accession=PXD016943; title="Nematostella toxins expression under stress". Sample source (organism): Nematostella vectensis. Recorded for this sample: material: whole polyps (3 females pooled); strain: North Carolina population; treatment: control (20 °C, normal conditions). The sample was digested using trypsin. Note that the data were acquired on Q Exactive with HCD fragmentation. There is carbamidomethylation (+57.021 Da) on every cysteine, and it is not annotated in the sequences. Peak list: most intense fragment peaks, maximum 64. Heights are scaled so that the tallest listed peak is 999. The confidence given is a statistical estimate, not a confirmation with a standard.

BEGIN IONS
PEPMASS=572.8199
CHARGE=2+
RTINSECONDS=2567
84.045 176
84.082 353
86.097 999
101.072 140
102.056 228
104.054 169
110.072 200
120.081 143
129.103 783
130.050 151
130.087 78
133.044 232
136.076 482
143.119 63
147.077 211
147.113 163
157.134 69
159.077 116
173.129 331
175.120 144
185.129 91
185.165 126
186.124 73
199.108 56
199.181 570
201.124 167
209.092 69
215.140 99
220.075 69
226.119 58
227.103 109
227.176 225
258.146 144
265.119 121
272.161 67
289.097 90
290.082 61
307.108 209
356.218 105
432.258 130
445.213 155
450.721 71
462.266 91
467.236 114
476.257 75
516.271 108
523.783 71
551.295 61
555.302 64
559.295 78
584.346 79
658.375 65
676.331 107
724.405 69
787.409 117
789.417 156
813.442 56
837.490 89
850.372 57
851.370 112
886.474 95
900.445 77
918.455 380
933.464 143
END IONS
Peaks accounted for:
147.113 → y1 +K
432.258 → y3 +ER
676.331 → y5 +ED
789.417 → y6 +I
918.455 → y7 +E
516.271 → y8^2 +I
227.176 → b2 +LI
356.218 → b3 +E
129.103 → y1-H2O
130.087 → y1-NH3
900.445 → y7-H2O
450.721 → y7-H2O^2
199.181 → a2
84.045 → imm. E-H2O
84.082 → imm. K-NH3
86.097 → imm. L/I
102.056 → imm. E
Top candidate: LIEIEDERK
Posterior probability: 0.99
Modified residues: none; Molecular formula: C49H85N13O18; Explained intensity: 45%; Backbone bonds with an ion: 6 of 8; Organism: Nematostella vectensis; Order not shown by the fragments: E5-D6, E7-R8